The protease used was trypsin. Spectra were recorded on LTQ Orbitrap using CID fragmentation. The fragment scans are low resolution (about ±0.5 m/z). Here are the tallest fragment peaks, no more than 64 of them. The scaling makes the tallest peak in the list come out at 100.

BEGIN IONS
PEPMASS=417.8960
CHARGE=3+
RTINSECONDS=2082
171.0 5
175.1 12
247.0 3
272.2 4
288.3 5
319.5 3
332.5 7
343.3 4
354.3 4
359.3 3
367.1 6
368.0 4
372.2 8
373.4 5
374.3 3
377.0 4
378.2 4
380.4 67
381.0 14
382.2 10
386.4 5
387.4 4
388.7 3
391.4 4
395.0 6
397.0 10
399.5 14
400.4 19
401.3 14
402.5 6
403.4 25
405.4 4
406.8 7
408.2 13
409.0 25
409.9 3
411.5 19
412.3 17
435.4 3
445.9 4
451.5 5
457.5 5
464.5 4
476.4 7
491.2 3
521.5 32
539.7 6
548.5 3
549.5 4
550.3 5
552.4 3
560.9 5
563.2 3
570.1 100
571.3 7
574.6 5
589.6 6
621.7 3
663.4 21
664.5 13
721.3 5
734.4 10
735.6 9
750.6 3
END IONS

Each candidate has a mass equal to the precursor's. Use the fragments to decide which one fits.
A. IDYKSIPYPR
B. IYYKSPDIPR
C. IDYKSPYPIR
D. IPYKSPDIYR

Candidate D, IPYKSPDIYR. How many b and y ions does each candidate match? 8 for A, 7 for B, 6 for C and 13 for D.

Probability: 99%
Assignments:
175.1: y1+
663.4: y5+
521.5: y8++
570.1: y9++
380.4: y9+++